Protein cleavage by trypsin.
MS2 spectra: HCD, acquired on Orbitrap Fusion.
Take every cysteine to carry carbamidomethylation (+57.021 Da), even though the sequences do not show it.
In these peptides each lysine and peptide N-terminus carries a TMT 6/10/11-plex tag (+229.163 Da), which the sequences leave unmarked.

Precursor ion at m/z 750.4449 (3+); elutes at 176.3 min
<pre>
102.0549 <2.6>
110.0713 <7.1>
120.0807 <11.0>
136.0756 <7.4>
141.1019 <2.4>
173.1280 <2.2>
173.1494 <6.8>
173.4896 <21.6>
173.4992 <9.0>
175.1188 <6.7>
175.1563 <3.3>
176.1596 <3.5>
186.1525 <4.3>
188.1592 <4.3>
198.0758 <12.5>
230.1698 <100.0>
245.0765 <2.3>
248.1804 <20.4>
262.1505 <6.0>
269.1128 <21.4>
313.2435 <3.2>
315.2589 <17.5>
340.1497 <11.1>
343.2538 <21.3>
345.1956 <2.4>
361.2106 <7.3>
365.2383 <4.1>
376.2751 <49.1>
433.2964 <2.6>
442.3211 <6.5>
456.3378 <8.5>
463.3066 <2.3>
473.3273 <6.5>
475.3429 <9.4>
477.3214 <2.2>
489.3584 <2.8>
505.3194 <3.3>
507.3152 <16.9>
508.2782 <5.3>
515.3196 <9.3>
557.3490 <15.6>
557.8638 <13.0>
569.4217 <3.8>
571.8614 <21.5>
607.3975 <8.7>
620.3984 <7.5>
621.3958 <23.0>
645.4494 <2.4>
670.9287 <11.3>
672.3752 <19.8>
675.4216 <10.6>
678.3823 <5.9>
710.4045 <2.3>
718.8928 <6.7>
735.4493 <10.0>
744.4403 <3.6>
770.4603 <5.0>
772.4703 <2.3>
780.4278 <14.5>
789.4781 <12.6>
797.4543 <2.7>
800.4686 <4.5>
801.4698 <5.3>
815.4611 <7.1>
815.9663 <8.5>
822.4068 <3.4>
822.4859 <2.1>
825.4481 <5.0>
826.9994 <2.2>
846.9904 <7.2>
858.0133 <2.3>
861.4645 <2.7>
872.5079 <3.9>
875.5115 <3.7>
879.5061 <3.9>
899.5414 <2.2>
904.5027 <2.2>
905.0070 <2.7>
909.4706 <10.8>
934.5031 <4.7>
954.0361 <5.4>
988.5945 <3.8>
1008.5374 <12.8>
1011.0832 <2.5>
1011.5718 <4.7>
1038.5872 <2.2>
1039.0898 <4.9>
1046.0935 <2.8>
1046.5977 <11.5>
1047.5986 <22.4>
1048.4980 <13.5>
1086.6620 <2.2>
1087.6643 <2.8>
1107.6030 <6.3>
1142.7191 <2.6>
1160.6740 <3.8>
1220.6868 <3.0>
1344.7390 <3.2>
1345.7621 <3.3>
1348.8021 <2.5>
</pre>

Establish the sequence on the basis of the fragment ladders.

From precursor m/z 750.4449 and charge 3+, the neutral mass comes to 2248.313 Da.

Reading from the C-terminal end, the y series starts at water plus a proton (19.018):
y1 376.2751: +357.2573 = K(+229.16)
y2 507.3152: +131.0401 = M
y3 620.3984: +113.0832 = L/I
y4 780.4278: +160.0294 = C(+57.02)
y5 909.4706: +129.0428 = E
y6 1008.5374: +99.0668 = V
y7 1107.6030: +99.0656 = V
y8 1220.6868: +113.0838 = L/I
Remaining mass between the last y ion and MH+: 1028.63 = an unread stretch

Series: b; read from: N-terminus; start: a proton (1.007):
b1 343.2538: +342.2465 = L/I with the terminal +229.16
b2 442.3211: +99.0673 = V
b3 557.3490: +115.0279 = D
b4 672.3752: +115.0262 = D
b6 1142.7191: +470.3439 = maybe K(+229.16) + L/I; order not shown

Across the two ladders, b 672.3752 to the complement of y 1220.6868: 357.27 = K(+229.16)

We match the spectrum to IVDDKLVVECIMK, calculated mass 2248.314 Da. The steps do not tell L from I, so the letters chosen there are not shown by the ladders.

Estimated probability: 99%
Peak assignments: 376.2751 y1, 507.3152 y2, 620.3984 y3, 780.4278 y4, 909.4706 y5, 1008.5374 y6, 1107.6030 y7, 1220.6868 y8, 789.4781 y9++, 846.9904 y10++, 904.5027 y11++, 954.0361 y12++, 343.2538 b1, 442.3211 b2, 557.3490 b3, 672.3752 b4, 515.3196 b5++, 1142.7191 b6, 571.8614 b6++, 621.3958 b7++, 670.9287 b8++, 735.4493 b9++, 815.4611 b10++, 315.2589 a1, 744.4403 parent-H2O+++, 102.0549 E immonium, 230.1698 cleaved tag, 815.9663 b10++ 13C, 905.0070 y11++ 13C